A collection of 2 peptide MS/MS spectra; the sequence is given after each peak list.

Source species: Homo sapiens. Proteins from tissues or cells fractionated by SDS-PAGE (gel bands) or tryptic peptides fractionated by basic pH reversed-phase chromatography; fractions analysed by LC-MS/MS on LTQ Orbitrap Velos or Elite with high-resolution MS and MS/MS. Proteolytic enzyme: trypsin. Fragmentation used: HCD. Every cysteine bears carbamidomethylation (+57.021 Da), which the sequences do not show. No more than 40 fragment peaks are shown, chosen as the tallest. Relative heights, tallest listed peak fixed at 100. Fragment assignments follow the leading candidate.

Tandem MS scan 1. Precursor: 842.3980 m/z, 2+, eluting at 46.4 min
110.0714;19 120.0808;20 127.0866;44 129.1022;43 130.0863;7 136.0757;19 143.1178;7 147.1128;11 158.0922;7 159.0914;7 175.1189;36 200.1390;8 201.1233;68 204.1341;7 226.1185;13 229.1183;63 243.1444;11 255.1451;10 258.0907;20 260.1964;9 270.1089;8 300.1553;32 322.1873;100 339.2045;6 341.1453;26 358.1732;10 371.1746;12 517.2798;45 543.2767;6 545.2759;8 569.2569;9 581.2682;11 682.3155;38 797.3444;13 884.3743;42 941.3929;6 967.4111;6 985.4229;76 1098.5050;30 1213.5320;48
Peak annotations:
y(1): 175.1189
y(2): 322.1873
y(5): 581.2682
y(6): 682.3155
y(7): 797.3444
y(8): 884.3743
y(9): 985.4229
y(10): 1098.5050
y(11): 1213.5320
b(2): 229.1183
b(3): 300.1553
y(1)-NH3: 158.0922
y(9)-H2O: 967.4111
b(5)-NH3: 569.2569
a(2): 201.1233
internal-AK[+43.0058]: 243.1444
internal-AK[+43.0058]D: 358.1732
imm F: 120.0808
Peptide call: DLAK[+43.0058]DITSDTSGDFR (0.95) or [+43.0058]-DLAKDITSDTSGDFR (0.05)
The doubt is over which residue is modified.
Calculated monoisotopic mass: 1682.7748 Da
Matched intensity: 65%
From protein: Annexin A1 (ANXA1, P04083)
Species: Homo sapiens

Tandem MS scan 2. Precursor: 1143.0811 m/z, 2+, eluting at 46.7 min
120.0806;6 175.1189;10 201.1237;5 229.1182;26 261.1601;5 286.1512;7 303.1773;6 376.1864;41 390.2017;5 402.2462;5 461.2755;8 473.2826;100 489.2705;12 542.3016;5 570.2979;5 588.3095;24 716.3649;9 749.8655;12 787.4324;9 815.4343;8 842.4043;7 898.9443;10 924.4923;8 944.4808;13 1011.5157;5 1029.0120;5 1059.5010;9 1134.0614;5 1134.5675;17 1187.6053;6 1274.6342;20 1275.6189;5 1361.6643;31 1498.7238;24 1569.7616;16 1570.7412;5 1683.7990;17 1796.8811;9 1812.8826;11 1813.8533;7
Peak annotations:
y(1): 175.1189
y(2): 303.1773
y(3): 402.2462
y(4): 473.2826
y(5): 588.3095
y(6): 716.3649
y(7): 815.4343
y(8): 944.4808
y(9): 1059.5010
y(10): 1187.6053
y(11): 1274.6342
y(12): 1361.6643
y(13): 1498.7238
y(13)²⁺: 749.8655
y(15): 1683.7990
y(15)²⁺: 842.4043
y(16): 1796.8811
y(16)²⁺: 898.9443
b(2): 229.1182
b(3): 376.1864
b(4): 489.2705
b(7): 787.4324
b(8): 924.4923
b(9): 1011.5157
b(16): 1812.8826
y(2)-NH3: 286.1512
a(2): 201.1237
a(4): 461.2755
prec-NH3²⁺: 1134.5675
internal-FL: 261.1601
internal-EFL: 390.2017
imm F: 120.0806
Peptide call: VEFLLNAHSSKDEVQN[+0.9840]AVQR (0.99)
Calculated monoisotopic mass: 2284.1448 Da
Matched intensity: 90%
From protein: Collagen alpha-3(VI) chain (COL6A3, P12111)
Species: Homo sapiens